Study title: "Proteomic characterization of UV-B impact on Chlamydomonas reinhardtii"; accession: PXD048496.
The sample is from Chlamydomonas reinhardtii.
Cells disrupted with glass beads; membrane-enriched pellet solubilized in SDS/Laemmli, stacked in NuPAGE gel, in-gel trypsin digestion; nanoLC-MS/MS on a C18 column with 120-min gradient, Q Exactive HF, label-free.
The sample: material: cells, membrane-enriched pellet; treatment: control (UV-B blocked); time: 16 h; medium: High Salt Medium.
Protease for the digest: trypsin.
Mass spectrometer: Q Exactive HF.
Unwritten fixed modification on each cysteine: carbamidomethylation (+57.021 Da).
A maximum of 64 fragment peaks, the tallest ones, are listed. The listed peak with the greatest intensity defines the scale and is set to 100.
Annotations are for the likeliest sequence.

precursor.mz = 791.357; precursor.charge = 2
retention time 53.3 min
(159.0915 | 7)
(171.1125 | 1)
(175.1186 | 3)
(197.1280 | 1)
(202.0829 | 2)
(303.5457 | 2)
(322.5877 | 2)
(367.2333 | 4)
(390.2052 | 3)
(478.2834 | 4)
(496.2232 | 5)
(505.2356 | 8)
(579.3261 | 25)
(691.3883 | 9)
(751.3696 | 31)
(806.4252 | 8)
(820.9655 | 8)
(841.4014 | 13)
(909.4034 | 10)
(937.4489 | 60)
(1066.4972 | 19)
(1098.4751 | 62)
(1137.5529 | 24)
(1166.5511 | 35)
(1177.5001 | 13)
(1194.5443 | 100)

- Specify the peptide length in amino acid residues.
  A total of 14 residues.

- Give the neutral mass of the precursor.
  The neutral mass is 1580.699 Da, from (m/z − 1.00728) × 2.

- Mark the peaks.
  imm(W) at 159.0915, y_1 at 175.1186, b_2 at 202.0829, y_5 at 579.3261, y_7 at 751.3696, y_8 at 937.4489, y_9 at 1066.4972, y_10 at 1137.5529, y_11 at 1194.5443

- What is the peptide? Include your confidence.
  NSWGAEWGDAGYIR
Confidence: confident, 99%
Other candidates: none

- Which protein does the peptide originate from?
  Uncharacterized protein (CHLRE_09g407700v5, A0A2K3DFE4), residues 318 to 331.

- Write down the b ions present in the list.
  b2.

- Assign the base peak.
  What appears at m/z 1194.5443 is y_11, namely the last 11 residues (GAEWGDAGYIR), charge 1+.